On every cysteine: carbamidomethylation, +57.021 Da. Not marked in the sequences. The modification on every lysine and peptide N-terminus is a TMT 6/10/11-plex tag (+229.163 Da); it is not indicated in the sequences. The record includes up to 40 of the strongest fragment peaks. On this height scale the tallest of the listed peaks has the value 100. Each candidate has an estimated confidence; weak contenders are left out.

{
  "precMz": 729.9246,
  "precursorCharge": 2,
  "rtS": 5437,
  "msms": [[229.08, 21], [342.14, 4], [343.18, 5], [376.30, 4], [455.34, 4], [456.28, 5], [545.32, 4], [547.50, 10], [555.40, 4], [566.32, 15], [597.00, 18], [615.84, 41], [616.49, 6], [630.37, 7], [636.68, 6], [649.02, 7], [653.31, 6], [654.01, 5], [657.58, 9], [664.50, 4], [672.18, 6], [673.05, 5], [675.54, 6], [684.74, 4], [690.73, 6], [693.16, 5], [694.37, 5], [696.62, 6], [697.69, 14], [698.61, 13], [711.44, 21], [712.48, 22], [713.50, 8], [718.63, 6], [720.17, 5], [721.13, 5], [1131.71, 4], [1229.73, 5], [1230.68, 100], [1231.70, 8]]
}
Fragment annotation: 229.08 is y2 +PL, 343.18 is b1 +I, 657.58 is b5, 1131.71 is b9, 1230.68 is b10 +V, 721.13 is p-H2O++, 1231.70 is b10 isotope
Leading candidate: IASVGPTEFVPL (fair, 75%)

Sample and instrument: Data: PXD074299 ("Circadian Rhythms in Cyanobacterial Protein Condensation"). Sample origin: Synechococcus elongatus PCC 7942 = FACHB-805. Experimental condition: strain: PCC 7942; time: dusk; extract: insoluble pellet fraction. The peptides result from digestion with trypsin. The peptide ions were fragmented by CID; the mass spectrometer was Orbitrap Fusion Lumos. Fragment tolerance: 0.5 m/z.